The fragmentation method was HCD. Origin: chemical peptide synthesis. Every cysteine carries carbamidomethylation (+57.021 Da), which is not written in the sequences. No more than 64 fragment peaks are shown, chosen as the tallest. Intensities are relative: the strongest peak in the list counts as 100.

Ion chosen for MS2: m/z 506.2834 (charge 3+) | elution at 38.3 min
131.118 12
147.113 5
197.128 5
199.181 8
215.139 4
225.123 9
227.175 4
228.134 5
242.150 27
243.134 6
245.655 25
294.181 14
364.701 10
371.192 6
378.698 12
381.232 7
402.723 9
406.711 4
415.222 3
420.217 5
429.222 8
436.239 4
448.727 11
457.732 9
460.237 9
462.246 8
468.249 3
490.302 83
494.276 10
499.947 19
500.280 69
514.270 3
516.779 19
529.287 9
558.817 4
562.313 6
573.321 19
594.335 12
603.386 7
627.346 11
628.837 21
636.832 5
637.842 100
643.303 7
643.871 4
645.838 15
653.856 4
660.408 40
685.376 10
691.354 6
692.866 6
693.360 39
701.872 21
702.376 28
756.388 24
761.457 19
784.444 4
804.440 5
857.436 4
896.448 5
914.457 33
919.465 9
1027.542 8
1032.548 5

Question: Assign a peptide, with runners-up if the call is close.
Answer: LLRDEETGLPVFK, probability 99%

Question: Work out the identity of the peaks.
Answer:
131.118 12 unassigned
147.113 5 y1
197.128 5 y3++
199.181 8 a2
215.139 4 unassigned
225.123 9 unassigned
227.175 4 b2
228.134 5 unassigned
242.150 27 unassigned
243.134 6 unassigned
245.655 25 y4++
294.181 14 y2
364.701 10 unassigned
371.192 6 unassigned
378.698 12 b6++
381.232 7 y7++
402.723 9 unassigned
406.711 4 unassigned
415.222 3 unassigned
420.217 5 b7-H2O++
429.222 8 b7++
436.239 4 unassigned
448.727 11 b8-H2O++
457.732 9 b8++
460.237 9 unassigned
462.246 8 unassigned
468.249 3 unassigned
490.302 83 y4
494.276 10 unassigned
499.947 19 unassigned
500.280 69 precursor-H2O+++
514.270 3 b9++
516.779 19 unassigned
529.287 9 unassigned
558.817 4 unassigned
562.313 6 unassigned
573.321 19 unassigned
594.335 12 unassigned
603.386 7 y5
627.346 11 b5
628.837 21 unassigned
636.832 5 y11-H2O++
637.842 100 unassigned
643.303 7 unassigned
643.871 4 unassigned
645.838 15 y11++
653.856 4 unassigned
660.408 40 y6
685.376 10 unassigned
691.354 6 unassigned
692.866 6 unassigned
693.360 39 unassigned
701.872 21 unassigned
702.376 28 y12++
756.388 24 b6
761.457 19 y7
784.444 4 unassigned
804.440 5 unassigned
857.436 4 b7
896.448 5 b8-H2O
914.457 33 b8
919.465 9 unassigned
1027.542 8 b9
1032.548 5 unassigned